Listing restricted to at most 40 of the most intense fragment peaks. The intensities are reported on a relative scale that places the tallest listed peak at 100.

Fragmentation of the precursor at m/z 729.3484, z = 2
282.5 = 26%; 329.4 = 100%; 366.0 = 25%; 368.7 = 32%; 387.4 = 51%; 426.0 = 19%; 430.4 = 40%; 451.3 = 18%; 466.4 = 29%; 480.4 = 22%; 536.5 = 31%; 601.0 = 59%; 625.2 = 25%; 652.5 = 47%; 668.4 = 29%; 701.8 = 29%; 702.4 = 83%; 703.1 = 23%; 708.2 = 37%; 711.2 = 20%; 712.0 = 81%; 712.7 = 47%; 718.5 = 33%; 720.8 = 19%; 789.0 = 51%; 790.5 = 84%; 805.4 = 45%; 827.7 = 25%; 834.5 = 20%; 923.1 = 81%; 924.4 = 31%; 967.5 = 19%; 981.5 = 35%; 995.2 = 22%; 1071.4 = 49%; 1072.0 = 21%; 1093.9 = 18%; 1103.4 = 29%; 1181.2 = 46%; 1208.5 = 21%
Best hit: EEQPLASDASTPGR [highly likely, 90%]
PTMs: none
Chemical formula: C59H96N18O25
Precursor error: +2.0 ppm
Matched intensity: 28%
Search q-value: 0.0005
Residues the ladder does not order: E1-Q3, P4-A6, S7-S10, P12-R14
Peaks accounted for: 329.4 [y(3)]; 387.4 [b(3)]; 430.4 [y(4)]; 466.4 [b(4)-18]; 536.5 [y(11)^2]; 668.4 [b(6)]; 790.5 [y(8)]; 1071.4 [y(11)]; 1208.5 [b(12)-18]

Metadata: Sample: Homo sapiens. Label-free whole-proteome profiling of three human lung adenocarcinoma cell lines (ABC-1, PC-3 and RERF-LC-KJ). Each cell line appears to have been analysed in three runs, each split into numbered fractions. Recorded for this sample: strain: RERF-LC-KJ; material: cells; health: lung adenocarcinoma. The proteins underwent trypsin digestion. These are CID spectra acquired on LTQ Orbitrap. Fragment masses are of low resolution, good to about 0.5 m/z.